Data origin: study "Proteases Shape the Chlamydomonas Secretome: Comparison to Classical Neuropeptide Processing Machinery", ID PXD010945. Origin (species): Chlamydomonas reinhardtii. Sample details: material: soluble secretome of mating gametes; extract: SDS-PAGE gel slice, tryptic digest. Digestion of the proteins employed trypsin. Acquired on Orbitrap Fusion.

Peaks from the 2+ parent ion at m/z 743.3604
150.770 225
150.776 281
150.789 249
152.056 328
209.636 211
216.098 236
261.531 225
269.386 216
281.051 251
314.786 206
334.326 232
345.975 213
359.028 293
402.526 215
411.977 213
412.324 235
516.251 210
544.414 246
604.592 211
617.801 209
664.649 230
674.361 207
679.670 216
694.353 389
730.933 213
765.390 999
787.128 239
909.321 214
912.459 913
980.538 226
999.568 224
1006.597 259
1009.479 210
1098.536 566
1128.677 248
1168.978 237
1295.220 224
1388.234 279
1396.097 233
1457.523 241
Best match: ATSQWFASVEGFR
Posterior probability: 90%
Modifications: none
Elemental formula: C68H96N18O20
Monoisotopic mass: 1484.7048 Da
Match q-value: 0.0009
Protein: isoleucine--tRNA ligase (CHLRE_16g689871v5, A0A2K3CW82)
Residues: 517-529
Organism: Chlamydomonas reinhardtii
Measured neutral mass: 1484.706 Da
What each peak is:
150.770 225 none
150.776 281 none
150.789 249 none
152.056 328 none
209.636 211 none
216.098 236 none
261.531 225 none
269.386 216 none
281.051 251 none
314.786 206 none
334.326 232 none
345.975 213 none
359.028 293 none
402.526 215 none
411.977 213 none
412.324 235 none
516.251 210 none
544.414 246 none
604.592 211 none
617.801 209 none
664.649 230 none
674.361 207 none
679.670 216 none
694.353 389 y6
730.933 213 none
765.390 999 y7
787.128 239 none
909.321 214 none
912.459 913 y8
980.538 226 none
999.568 224 none
1006.597 259 none
1009.479 210 none
1098.536 566 y9
1128.677 248 none
1168.978 237 none
1295.220 224 none
1388.234 279 none
1396.097 233 none
1457.523 241 none